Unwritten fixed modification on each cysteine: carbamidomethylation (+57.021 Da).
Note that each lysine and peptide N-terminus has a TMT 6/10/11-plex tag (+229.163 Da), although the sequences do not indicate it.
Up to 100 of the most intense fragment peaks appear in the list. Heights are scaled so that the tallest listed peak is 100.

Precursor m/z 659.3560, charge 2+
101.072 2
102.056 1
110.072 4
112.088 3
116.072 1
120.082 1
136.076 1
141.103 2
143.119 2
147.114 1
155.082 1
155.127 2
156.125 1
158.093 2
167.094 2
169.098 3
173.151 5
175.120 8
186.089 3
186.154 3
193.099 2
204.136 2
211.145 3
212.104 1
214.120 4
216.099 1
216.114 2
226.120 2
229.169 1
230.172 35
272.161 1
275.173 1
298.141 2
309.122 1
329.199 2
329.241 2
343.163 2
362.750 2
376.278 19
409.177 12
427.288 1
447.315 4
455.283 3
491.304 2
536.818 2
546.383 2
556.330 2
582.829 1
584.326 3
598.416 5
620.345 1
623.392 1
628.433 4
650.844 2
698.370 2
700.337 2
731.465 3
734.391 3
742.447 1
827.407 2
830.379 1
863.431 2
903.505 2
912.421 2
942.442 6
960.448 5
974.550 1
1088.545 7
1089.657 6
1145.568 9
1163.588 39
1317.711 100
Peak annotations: immonium Q = 101.07 | immonium E = 102.06 | intact tag = 230.17 | y1 = 376.28 | a2 = 427.29 | b2 = 455.28 | y2 = 491.30 | a3 = 556.33 | b3 = 584.33 | y3 = 620.35 | prec-NH3 2+ = 650.84 | b4 = 698.37 | y4 = 734.39 | b5 = 827.41 | y5 = 863.43 | b6 = 942.44 | prec = 1317.71
Proposed peptides:
  PQENEDK	probable
Theoretical neutral mass: 1316.6978 Da
Share of listed intensity explained: 50%
Cleavages seen: 5 of 6
Protein match: NAD-glutamate dehydrogenase (gudB, Q0KBX7)
Location: 2-8
Precursor neutral mass: 1316.697 Da

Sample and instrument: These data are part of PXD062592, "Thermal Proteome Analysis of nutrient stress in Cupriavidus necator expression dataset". Biological source: Cupriavidus necator H16. The proteins underwent trypsin digestion. The instrument in this experiment was Q Exactive. Peaks come from MaxQuant's processed lists, in which most multiply charged fragments are given as 1+.